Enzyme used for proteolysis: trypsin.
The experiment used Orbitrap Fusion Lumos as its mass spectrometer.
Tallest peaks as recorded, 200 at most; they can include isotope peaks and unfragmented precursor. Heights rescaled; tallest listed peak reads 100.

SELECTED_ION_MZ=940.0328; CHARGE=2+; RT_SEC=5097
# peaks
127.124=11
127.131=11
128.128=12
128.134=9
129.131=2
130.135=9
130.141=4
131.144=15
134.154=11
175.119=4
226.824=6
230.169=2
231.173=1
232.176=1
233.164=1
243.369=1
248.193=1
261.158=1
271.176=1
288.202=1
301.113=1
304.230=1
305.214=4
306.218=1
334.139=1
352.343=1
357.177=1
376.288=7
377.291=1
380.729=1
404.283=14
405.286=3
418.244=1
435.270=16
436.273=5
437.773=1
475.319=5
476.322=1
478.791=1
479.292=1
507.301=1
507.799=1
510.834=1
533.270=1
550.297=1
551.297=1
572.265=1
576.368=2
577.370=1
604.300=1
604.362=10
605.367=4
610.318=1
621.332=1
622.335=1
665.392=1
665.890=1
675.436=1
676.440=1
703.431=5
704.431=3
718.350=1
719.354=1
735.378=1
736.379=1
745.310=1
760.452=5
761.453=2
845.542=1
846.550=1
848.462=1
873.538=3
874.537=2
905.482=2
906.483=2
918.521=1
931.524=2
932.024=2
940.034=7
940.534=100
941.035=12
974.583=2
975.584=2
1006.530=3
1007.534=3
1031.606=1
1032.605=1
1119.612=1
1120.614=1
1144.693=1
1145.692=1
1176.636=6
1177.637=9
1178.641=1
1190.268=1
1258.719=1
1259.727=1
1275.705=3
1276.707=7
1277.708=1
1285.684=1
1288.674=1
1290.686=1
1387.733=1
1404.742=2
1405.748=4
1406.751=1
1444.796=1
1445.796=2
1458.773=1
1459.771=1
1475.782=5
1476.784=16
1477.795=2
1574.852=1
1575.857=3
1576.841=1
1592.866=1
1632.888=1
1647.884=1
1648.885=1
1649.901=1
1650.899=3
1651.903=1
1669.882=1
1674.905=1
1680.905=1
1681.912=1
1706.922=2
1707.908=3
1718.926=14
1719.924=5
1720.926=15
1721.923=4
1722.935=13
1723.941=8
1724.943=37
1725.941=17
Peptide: [TMTpro]-VAEVGITGLNADFLR (very high, 99%)
Modifications: a TMTpro tag on the N-terminus
Theoretical neutral mass: 1878.0536 Da
Error: -1.3 ppm
Explained intensity: 44%
Bond coverage: 14 of 14
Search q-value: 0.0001
Neutral mass: 1878.051 Da
Order not shown by the fragments: none
Labelled peaks:
m/z 127.124: reporter ion
m/z 127.131: reporter ion
m/z 128.128: reporter ion
m/z 128.134: reporter ion
m/z 129.131: reporter ion
m/z 130.135: reporter ion
m/z 130.141: reporter ion
m/z 131.144: reporter ion
m/z 134.154: reporter ion
m/z 175.119: y1
m/z 271.176: y2-NH3
m/z 288.202: y2
m/z 301.113: int. NAD
m/z 305.214: intact tag
m/z 306.218: intact tag iso1
m/z 334.139: int. ADF
m/z 357.177: int. AEVG
m/z 376.288: a1
m/z 377.291: a1 iso1
m/z 404.283: b1
m/z 405.286: b1 iso1
m/z 418.244: y3-NH3
m/z 435.270: y3
m/z 436.273: y3 iso1
m/z 475.319: b2
m/z 476.322: b2 iso1
m/z 533.270: y4-NH3
m/z 550.297: y4
m/z 551.297: y4 iso1
m/z 576.368: a3
m/z 577.370: a3 iso1
m/z 604.362: b3
m/z 605.367: b3 iso1
m/z 621.332: y5
m/z 622.335: y5 iso1
m/z 675.436: a4
m/z 676.440: a4 iso1
m/z 703.431: b4
m/z 704.431: b4 iso1
m/z 718.350: y6-NH3
m/z 719.354: y6-NH3 iso1
m/z 735.378: y6
m/z 736.379: y6 iso1
m/z 760.452: b5
m/z 761.453: b5 iso1
m/z 845.542: a6
m/z 846.550: a6 iso1
m/z 848.462: y7
m/z 873.538: b6
m/z 874.537: b6 iso1
m/z 905.482: y8
m/z 906.483: y8 iso1
m/z 931.524: precursor-NH3++
m/z 932.024: precursor-NH3++ iso1
m/z 940.034: precursor++
m/z 974.583: b7
m/z 975.584: b7 iso1
m/z 1006.530: y9
m/z 1007.534: y9 iso1
m/z 1031.606: b8
m/z 1032.605: b8 iso1
m/z 1119.612: y10
m/z 1144.693: b9
m/z 1176.636: y11
m/z 1275.705: y12
m/z 1404.742: y13
m/z 1444.796: b12
m/z 1475.782: y14